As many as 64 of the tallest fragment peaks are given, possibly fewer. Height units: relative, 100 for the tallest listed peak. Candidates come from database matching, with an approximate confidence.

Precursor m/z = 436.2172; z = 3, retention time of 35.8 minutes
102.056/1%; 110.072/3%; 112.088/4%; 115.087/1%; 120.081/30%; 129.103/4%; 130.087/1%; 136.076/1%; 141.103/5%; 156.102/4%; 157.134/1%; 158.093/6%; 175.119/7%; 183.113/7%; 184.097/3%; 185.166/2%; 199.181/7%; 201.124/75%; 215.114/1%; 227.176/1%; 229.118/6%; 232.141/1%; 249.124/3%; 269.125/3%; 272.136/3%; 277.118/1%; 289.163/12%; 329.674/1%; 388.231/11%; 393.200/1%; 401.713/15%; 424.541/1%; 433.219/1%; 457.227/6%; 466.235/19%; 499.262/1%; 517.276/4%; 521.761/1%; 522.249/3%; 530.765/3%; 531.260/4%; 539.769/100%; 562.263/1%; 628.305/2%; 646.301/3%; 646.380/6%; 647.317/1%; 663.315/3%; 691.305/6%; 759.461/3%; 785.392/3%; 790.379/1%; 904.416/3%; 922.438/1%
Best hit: DLFEREEVGGR - 99%
Mods: none
Elemental formula: C55H87N17O20
Calculated mass: 1305.6313 Da
Intensity explained: 80%
Backbone bonds with an ion: 8 of 10
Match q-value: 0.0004
Protein match: Prenylcysteine oxidase 1 (PCYOX1, Q9UHG3)
Organism: Homo sapiens
Cleavage: one end was not made by the enzyme
Residues whose order the peaks leave open: D1-L2, R5-E6
Annotated peaks: y1 (175.119) | y2 (232.141) | y3 (289.163) | y4 (388.231) | y5 (517.276) | y7(2+) (401.713) | y8(2+) (466.235) | y9(2+) (539.769) | b2 (229.118) | b6 (790.379) | y1-NH3 (158.093) | y2-NH3 (215.114) | y3-NH3 (272.136) | y5-H2O (499.262) | y6-H2O (628.305) | y7-NH3 (785.392) | y7-NH3(2+) (393.200) | y8-H2O(2+) (457.227) | y9-H2O(2+) (530.765) | y9-NH3(2+) (531.260) | a2 (201.124) | int FE-CO (249.124) | int FE (277.118) | int FER (433.219) | int FERE (562.263) | immonium E (102.056) | immonium R-NH3 (112.088) | immonium F (120.081)

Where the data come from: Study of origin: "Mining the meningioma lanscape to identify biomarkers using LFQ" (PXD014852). The sample is from Homo sapiens. Conditions of this sample: material: brain tumor tissue; clinical group: meningioma. Cleaved with trypsin. MS instrument: Q Exactive | fragmentation: HCD.